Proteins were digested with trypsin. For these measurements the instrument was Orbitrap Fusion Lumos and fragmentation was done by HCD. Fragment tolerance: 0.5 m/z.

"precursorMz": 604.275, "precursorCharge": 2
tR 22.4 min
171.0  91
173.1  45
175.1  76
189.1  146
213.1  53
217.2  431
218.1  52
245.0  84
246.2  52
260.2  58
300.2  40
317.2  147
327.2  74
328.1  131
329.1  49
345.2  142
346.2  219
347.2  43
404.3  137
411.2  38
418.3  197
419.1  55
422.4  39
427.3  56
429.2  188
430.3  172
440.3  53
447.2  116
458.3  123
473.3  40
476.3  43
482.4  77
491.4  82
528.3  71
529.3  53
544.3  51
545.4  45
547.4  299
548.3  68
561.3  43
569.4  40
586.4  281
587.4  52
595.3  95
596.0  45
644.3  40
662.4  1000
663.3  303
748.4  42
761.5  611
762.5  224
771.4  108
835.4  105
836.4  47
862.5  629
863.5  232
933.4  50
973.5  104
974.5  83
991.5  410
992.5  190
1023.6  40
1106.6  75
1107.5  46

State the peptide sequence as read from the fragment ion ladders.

A neutral mass of 1206.535 Da follows from the precursor at m/z 604.275 with charge 2+.

y ions in order from the C-terminus, measured from water plus a proton (19.018):
y1 175.1: +156.1 = R
y2 246.2: +71.1 = A
y3 317.2: +71.0 = A
y4 418.3: +101.1 = T
y5 547.4: +129.1 = E
y6 662.4: +115.0 = D
y7 761.5: +99.1 = V
y8 862.5: +101.0 = T
y9 991.5: +129.0 = E
y10 1106.6: +115.1 = D
What remains between the final y ion and the whole peptide (MH+)? 100.9 = T

Beginning at a proton (1.007), read the b ions from the N-terminus:
b2 217.2: +216.2 = a mass that would fit C + L/I, or D + T, or E + S
b3 346.2: +129.0 = E
b4 447.2: +101.0 = T

The spectrum is assigned to TDETVDETAAR, calculated mass 1206.536 Da.

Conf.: very strong, 99%
Assignments: 175.1: y(1)+, 189.1: a(2)+, 217.2: b(2)+, 246.2: y(2)+, 300.2: y(3)-NH3+, 317.2: y(3)+, 328.1: b(3)-H2O+, 346.2: b(3)+, 418.3: y(4)+, 419.1: y(4)+ M+1, 429.2: b(4)-H2O+, 447.2: b(4)+, 528.3: b(5)-H2O+, 547.4: y(5)+, 548.3: y(5)+ M+1, 595.3: p-H2O++, 662.4: y(6)+, 663.3: y(6)+ M+1, 761.5: y(7)+, 762.5: y(7)+ M+1, 862.5: y(8)+, 863.5: y(8)+ M+1, 973.5: y(9)-H2O+, 991.5: y(9)+, 992.5: y(9)+ M+1, 1106.6: y(10)+, 1107.5: y(10)+ M+1